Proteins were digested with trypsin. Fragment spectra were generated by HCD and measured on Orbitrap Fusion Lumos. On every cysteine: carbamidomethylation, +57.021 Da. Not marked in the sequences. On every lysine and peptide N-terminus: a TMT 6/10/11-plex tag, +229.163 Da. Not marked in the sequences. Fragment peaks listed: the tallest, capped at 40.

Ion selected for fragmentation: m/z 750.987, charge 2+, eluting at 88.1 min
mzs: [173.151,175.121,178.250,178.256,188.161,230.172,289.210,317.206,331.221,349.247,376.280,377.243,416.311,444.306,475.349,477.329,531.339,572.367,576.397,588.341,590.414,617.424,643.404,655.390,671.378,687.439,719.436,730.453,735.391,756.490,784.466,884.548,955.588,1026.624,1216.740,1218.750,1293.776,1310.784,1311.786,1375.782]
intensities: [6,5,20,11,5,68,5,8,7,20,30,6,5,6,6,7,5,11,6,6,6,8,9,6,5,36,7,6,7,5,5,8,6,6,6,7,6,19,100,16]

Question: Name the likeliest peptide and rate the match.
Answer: TIQALQAAVK (99%)

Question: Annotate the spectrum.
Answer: y1 +K 376.280 | y2 +V 475.349 | y4 +AA 617.424 | b1 +T 331.221 | b2 +I 444.306 | b3 +Q 572.367 | b4 +A 643.404 | b5 +L 756.490 | b6 +Q 884.548 | b7 +A 955.588 | b8 +A 1026.624 | a2 416.311 | whole tag 230.172